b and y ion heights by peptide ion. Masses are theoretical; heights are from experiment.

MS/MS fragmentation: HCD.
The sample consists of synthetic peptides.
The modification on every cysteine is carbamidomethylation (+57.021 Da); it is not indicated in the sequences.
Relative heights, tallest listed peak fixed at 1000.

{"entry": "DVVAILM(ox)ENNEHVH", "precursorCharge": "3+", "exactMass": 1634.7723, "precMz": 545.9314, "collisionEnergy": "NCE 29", "x": [1251.579, 1138.495, 1025.411, 878.375, 749.333, 711.346, 661.812, 635.290, 626.293, 569.751, 521.247, 513.209, 498.292, 439.691, 392.204, 385.208, 314.171, 261.127, 255.145, 215.103, 156.077], "h": [30, 180, 280, 290, 150, 390, 460, 80, 440, 800, 70, 400, 20, 20, 130, 180, 310, 110, 110, 1000, 370], "assignment": ["y10", "y9", "y8", "y7", "y6", "y12^2+", "y11^2+", "y5", "y10^2+", "y9^2+", "y4", "y8^2+", "b5", "y7^2+", "y3", "b4", "b3", "y4^2+", "y2", "b2", "y1"]}

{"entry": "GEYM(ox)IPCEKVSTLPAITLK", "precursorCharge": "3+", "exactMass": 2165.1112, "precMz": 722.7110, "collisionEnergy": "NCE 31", "x": [1556.872, 1299.788, 1170.746, 1042.651, 990.531, 943.582, 908.999, 856.550, 835.482, 778.939, 755.503, 730.413, 650.398, 642.419, 610.254, 585.876, 545.366, 497.170, 474.329, 361.245, 350.135, 321.713, 260.197, 187.071, 147.113], "h": [20, 30, 30, 120, 90, 240, 120, 80, 240, 1000, 70, 90, 20, 460, 90, 30, 20, 280, 50, 150, 260, 60, 90, 150, 120], "assignment": ["y14", "y12", "y11", "y10", "y17^2+", "y9", "y16^2+", "y8", "y15^2+", "y14^2+", "y7", "y13^2+", "y12^2+", "y6", "b5", "y11^2+", "y5", "b4", "y4", "y3", "b3", "y6^2+", "y2", "b2", "y1"]}

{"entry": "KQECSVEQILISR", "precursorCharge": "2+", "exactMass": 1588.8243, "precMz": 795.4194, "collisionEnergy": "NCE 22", "x": [1415.720, 1333.678, 1328.688, 1215.604, 1204.635, 1102.520, 1044.605, 957.573, 861.377, 858.504, 732.334, 731.372, 729.462, 633.266, 602.821, 601.403, 546.234, 488.319, 386.203, 375.235, 262.151, 257.161, 175.119], "h": [70, 480, 180, 130, 310, 120, 210, 100, 120, 300, 150, 1000, 190, 70, 40, 90, 60, 320, 270, 240, 360, 100, 80], "assignment": ["b12", "y11", "b11", "b10", "y10", "b9", "y9", "y8", "b7", "y7", "b6", "y12^2+", "y6", "b5", "y10^2+", "y5", "b4", "y4", "b3", "y3", "y2", "b2", "y1"]}

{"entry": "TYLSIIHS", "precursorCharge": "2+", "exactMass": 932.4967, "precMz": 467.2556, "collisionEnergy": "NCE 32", "x": [832.456, 669.393, 556.309, 469.277, 378.202, 356.193, 265.118, 243.109], "h": [50, 500, 380, 80, 20, 270, 450, 1000], "assignment": ["y7", "y6", "y5", "y4", "b3", "y3", "b2", "y2"]}

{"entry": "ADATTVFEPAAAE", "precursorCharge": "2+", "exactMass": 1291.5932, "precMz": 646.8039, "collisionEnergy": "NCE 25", "x": [1074.510, 1003.473, 835.383, 833.404, 734.336, 706.341, 587.267, 458.225, 361.172, 359.156, 290.135, 258.108, 219.098, 187.071, 148.060], "h": [130, 80, 140, 40, 130, 70, 280, 1000, 20, 60, 80, 70, 460, 40, 940], "assignment": ["b11", "b10", "b8", "y8", "y7", "b7", "y6", "y5", "y4", "b4", "y3", "b3", "y2", "b2", "y1"]}

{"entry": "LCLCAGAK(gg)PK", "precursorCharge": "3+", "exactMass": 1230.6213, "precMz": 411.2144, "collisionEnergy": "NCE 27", "x": [845.430, 746.332, 685.399, 675.295, 618.274, 614.362, 559.776, 557.341, 547.237, 486.303, 479.761, 423.219, 387.206, 307.685, 279.174, 274.122, 244.166, 243.655, 147.113], "h": [250, 40, 390, 80, 40, 800, 70, 410, 410, 460, 60, 80, 290, 50, 50, 790, 1000, 40, 130], "assignment": ["y7", "b7", "y6", "b6", "b5", "y5", "y9^2+", "y4", "b4", "y3", "y8^2+", "y7^2+", "b3", "y5^2+", "y4^2+", "b2", "y2", "y3^2+", "y1"]}